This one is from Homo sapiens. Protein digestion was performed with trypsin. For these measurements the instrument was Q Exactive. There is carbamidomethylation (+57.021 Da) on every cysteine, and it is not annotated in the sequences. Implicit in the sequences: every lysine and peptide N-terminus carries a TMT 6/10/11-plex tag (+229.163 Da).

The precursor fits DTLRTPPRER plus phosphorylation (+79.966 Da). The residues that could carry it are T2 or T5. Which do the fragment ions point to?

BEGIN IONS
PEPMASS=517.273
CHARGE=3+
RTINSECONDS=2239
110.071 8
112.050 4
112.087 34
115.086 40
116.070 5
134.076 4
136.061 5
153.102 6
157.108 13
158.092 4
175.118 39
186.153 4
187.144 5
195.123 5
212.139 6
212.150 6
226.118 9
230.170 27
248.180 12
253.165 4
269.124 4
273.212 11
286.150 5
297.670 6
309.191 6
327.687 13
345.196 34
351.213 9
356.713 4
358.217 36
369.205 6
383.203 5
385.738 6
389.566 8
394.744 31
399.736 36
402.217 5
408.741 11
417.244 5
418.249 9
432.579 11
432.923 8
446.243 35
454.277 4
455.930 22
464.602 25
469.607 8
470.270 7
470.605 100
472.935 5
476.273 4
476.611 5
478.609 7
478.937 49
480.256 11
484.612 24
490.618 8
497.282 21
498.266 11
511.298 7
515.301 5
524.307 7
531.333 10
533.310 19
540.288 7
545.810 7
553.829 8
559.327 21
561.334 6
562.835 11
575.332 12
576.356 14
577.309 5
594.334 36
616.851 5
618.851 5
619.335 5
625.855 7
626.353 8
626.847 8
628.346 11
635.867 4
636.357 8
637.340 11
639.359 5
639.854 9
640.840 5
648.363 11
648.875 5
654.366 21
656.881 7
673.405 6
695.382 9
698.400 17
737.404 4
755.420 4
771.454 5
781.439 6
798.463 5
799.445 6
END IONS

The position is T5, as in DTLRT(ph)PPRER. b4 2+ at 358.217, b2 at 446.243 and b3 at 559.327: consistent with T5, not with T2.

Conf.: high
Peaks accounted for: 112.09 (R-NH3 immonium), 157.11 (y1-H2O), 158.09 (y1-NH3), 175.12 (y1), 230.17 (whole tag), 286.15 (y2-H2O), 327.69 (y5 2+), 345.20 (b1), 351.21 (internal PPR), 358.22 (b4 2+), 369.21 (y6-H3PO4 2+), 383.20 (internal PRE), 399.74 (b5-H3PO4 2+), 418.25 (a2), 446.24 (b2), 480.26 (internal PPRE), 484.61 (precursor-H3PO4 3+), 531.33 (a3), 540.29 (y4-NH3), 559.33 (b3), 636.36 (y5-H2O), 637.34 (y5-NH3), 639.36 (b9-H3PO4 2+), 654.37 (y5), 698.40 (b4-NH3), 737.40 (y6-H3PO4), 798.46 (b5-H3PO4)